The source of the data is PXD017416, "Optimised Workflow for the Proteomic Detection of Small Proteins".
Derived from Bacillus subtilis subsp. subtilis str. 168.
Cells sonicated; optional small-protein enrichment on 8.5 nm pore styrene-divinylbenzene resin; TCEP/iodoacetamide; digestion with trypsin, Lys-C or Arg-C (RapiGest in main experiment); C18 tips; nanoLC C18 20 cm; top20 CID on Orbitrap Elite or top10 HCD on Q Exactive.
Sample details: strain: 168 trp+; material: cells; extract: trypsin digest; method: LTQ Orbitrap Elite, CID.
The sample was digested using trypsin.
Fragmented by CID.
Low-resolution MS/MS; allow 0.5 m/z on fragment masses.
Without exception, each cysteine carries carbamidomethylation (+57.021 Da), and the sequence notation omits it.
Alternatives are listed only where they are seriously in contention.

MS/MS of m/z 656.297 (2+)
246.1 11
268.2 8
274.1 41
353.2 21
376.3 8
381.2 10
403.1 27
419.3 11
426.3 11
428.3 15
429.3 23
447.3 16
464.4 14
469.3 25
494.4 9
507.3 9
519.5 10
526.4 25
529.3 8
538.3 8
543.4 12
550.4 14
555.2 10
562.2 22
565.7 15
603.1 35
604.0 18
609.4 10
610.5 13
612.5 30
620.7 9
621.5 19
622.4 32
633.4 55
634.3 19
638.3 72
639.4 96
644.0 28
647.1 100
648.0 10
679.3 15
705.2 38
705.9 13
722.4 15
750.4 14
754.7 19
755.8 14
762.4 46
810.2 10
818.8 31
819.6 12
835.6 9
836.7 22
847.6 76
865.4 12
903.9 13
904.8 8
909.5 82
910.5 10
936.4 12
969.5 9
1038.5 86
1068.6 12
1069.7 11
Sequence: SWEFEADATQK (99%)
Modifications: none | Formula: C58H82N14O21 | Bonds covered: 7 of 10 | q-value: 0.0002 | Protein match: Uncharacterized protein YrdA (yrdA, O07079)
Explained peaks:
246.1 11 a(2)+
268.2 8 ?
274.1 41 b(2)+
353.2 21 ?
376.3 8 y(3)+
381.2 10 ?
403.1 27 b(3)+
419.3 11 ?
426.3 11 ?
428.3 15 ?
429.3 23 y(4)-H2O+
447.3 16 y(4)+
464.4 14 ?
469.3 25 ?
494.4 9 ?
507.3 9 ?
519.5 10 ?
526.4 25 ?
529.3 8 ?
538.3 8 ?
543.4 12 ?
550.4 14 b(4)+
555.2 10 ?
562.2 22 y(5)+
565.7 15 ?
603.1 35 ?
604.0 18 ?
609.4 10 ?
610.5 13 ?
612.5 30 ?
620.7 9 ?
621.5 19 ?
622.4 32 ?
633.4 55 y(6)+
634.3 19 y(6)+ iso1
638.3 72 ?
639.4 96 ?
644.0 28 ?
647.1 100 precursor-H2O++
648.0 10 ?
679.3 15 b(5)+
705.2 38 ?
705.9 13 ?
722.4 15 ?
750.4 14 b(6)+
754.7 19 ?
755.8 14 ?
762.4 46 y(7)+
810.2 10 ?
818.8 31 ?
819.6 12 ?
835.6 9 ?
836.7 22 ?
847.6 76 ?
865.4 12 b(7)+
903.9 13 ?
904.8 8 ?
909.5 82 y(8)+
910.5 10 y(8)+ iso1
936.4 12 b(8)+
969.5 9 ?
1038.5 86 y(9)+
1068.6 12 ?
1069.7 11 ?